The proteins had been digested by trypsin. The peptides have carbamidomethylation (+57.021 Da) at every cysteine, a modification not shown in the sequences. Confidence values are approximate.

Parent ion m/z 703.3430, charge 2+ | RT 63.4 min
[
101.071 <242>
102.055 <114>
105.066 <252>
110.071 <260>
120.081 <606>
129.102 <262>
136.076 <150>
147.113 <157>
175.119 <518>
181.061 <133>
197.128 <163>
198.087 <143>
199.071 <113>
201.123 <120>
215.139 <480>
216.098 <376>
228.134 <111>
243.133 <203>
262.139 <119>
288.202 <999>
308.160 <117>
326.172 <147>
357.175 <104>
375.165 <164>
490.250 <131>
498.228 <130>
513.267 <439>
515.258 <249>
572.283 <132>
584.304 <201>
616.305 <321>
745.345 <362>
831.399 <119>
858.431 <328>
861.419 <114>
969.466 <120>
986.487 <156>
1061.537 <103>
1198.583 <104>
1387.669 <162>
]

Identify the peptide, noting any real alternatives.
1. QSGFQIETPNER	good

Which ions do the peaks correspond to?
101.071  a1
102.055  imm(E)
120.081  imm(F)
175.119  y1
198.087  b2-H2O
199.071  b2-NH3
216.098  b2
498.228  y4-NH3
515.258  y4
616.305  y5
745.345  y6
858.431  y7
969.466  y8-NH3
986.487  y8

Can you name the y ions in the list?
y1, y4, y5, y6, y7 and y8.

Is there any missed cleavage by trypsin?
Missed sites: 0.

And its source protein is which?
ATP-diphosphohydrolase 1 (ATPDase1, Q7YTA4), residues 181 to 192.

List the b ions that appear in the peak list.
b2.